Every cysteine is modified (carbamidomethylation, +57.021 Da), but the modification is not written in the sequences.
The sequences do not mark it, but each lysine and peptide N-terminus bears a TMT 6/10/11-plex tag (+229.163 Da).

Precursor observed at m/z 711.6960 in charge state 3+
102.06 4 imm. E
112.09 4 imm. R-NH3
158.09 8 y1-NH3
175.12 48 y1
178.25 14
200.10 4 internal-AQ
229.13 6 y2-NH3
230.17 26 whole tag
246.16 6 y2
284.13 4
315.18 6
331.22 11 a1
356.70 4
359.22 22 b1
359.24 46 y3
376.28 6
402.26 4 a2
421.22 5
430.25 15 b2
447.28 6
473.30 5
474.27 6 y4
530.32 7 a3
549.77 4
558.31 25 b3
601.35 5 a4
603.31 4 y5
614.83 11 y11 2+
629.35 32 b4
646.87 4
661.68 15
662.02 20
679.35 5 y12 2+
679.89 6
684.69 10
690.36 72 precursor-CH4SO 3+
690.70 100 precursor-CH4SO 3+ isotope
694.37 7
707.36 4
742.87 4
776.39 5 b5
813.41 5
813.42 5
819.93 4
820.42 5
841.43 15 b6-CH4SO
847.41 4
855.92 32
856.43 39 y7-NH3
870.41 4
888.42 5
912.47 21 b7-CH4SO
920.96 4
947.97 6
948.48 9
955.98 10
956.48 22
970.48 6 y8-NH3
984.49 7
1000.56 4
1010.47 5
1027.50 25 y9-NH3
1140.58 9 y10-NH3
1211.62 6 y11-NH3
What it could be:
#1 EAQAM[+15.9949]EALGNNREDLAR (confident)
Calculated mass: 2132.0483 Da
Intensity explained: 70%
Protein match: Phage shock protein A, PspA (Dhaf_3317, B8G2I5)
Position in protein: 72-88
Protein's organism: Desulfitobacterium hafniense
Neutral mass: 2132.066 Da
Order not fixed by the main ion series: A7-R12

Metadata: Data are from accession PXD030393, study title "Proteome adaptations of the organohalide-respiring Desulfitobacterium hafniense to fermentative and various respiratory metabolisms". Species of origin: Desulfitobacterium hafniense DCB-2. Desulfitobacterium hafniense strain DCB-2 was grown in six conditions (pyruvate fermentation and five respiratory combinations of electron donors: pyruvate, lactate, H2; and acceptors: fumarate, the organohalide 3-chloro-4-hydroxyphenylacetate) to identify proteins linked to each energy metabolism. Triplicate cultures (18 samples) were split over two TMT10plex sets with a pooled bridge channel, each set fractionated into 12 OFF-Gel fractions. The sample: strain: DCB-2; material: cells; extract: OFF-Gel peptide fraction; fraction: 01. Digestion of the proteins employed trypsin. The instrument was Orbitrap Fusion Lumos, and the fragmentation method was HCD.